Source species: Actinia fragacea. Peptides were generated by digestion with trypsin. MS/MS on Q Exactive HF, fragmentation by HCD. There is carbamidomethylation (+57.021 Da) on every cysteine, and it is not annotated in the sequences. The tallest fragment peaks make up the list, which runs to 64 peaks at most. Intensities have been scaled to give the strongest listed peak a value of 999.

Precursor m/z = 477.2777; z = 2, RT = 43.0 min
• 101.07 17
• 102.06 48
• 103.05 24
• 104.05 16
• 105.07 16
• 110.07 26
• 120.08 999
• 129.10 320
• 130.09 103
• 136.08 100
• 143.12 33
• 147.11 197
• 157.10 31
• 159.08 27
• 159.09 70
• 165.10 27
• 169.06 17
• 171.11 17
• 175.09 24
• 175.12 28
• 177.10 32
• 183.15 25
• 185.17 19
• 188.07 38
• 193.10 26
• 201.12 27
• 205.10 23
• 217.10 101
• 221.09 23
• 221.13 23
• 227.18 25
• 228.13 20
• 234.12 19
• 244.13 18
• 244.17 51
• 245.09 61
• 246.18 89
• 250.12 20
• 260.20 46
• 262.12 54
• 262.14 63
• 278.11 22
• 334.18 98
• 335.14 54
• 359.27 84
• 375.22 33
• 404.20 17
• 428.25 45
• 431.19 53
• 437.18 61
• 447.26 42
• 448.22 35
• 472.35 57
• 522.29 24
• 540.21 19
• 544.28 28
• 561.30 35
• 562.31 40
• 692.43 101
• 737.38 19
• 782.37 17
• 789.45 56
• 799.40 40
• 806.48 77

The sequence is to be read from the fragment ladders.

With a charge of 2+, the precursor at m/z 477.2777 amounts to 952.541 Da as a neutral molecule.

Take water plus a proton (19.018) as the start and read the y series from the C-terminus:
y1 147.11: +128.09 = K
y2 246.18: +99.07 = V
y3 359.27: +113.09 = L/I
y4 472.35: +113.08 = L/I
y6 692.43: +220.08 = a gap that could be G + Y
y7 806.48: +114.05 = N
Delta (MH+ - last y): 147.07 = F

So far the sequence reads FN<220.08>LLVK, with masses in place of the unread parts. Mass does not tell L from I, so L stands for either.

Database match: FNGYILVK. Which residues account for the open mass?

- GY: calculated 220.085, observed 220.08
Its calculated mass is 952.538 Da, and the precursor gives 952.541.

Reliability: 0.99
Fragment ions:
mz,ion
120.08,Imm-F
129.10,y1-H2O
130.09,y1-NH3
136.08,Imm-Y
147.11,y1
193.10,GY-CO internal
221.09,GY internal
227.18,IL internal
234.12,a2
245.09,b2-NH3
246.18,y2
262.12,b2
334.18,GYI internal
335.14,NGY internal
359.27,y3
447.26,GYIL internal
448.22,NGYI internal
472.35,y4
692.43,y6
789.45,y7-NH3
806.48,y7